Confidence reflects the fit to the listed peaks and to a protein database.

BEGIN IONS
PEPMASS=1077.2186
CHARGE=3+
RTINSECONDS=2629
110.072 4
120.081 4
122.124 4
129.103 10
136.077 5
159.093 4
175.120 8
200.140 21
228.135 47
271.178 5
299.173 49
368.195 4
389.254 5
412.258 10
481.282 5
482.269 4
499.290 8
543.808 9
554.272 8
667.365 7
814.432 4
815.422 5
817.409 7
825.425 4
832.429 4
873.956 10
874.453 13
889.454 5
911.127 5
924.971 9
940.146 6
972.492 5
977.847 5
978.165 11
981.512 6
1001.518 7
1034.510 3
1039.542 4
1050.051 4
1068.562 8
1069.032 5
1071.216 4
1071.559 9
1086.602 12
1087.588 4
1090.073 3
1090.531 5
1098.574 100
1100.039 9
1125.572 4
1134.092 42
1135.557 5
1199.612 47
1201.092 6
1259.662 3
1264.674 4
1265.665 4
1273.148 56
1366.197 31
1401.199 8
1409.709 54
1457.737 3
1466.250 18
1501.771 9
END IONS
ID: NLALSWFMAPHLAQVYEGDAQRVNETLR
Conf.: firm, 99%
Alternative assignments: -
Elemental formula: C144H221N41O42S | Error: +6.2 ppm | Matched intensity: 82% | Backbone bonds with an ion: 16 of 27 | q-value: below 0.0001 | Protein match: Response regulator (DVU_2580, Q728M3) | Protein's organism: Nitratidesulfovibrio vulgaris | Stretches of unproven order: N1-L2, V15-D19, A20-E25, T26-L27
Peak labels: 175.12 y1, 389.25 y3, 1086.60 y9, 543.81 y9^2+, 825.43 y14^2+, 889.45 y15^2+, 924.97 y16^2+, 981.51 y17^2+, 1050.05 y18^2+, 1098.57 y19^2+, 1134.09 y20^2+, 1199.61 y21^2+, 1273.15 y22^2+, 1366.20 y23^2+, 1409.71 y24^2+, 1466.25 y25^2+, 1501.77 y26^2+, 1001.52 y26^3+, 228.14 b2, 299.17 b3, 412.26 b4, 499.29 b5, 832.43 b7, 1034.51 b9, 972.49 y17-H2O^2+, 1090.07 y19-NH3^2+, 1125.57 y20-NH3^2+, 1401.20 y24-NH3^2+, 1457.74 y25-NH3^2+, 481.28 b5-H2O, 482.27 b5-NH3, 667.37 b6-H2O, 814.43 b7-H2O, 815.42 b7-NH3, 200.14 a2, 271.18 a3, 1071.22 precursor-H2O^3+, 1071.56 precursor-NH3^3+, 110.07 H immonium, 120.08 F immonium, 136.08 Y immonium, 159.09 W immonium

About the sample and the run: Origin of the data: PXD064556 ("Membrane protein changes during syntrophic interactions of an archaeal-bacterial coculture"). The study's record names Nitratidesulfovibrio vulgaris str. Hildenborough and Methanococcus maripaludis S2. Conditions of this sample: material: whole cells; medium: CCMA medium, anaerobic, 37 °C; time: stationary phase. Digestion enzyme: trypsin. Acquired on Orbitrap Exploris 480 with HCD.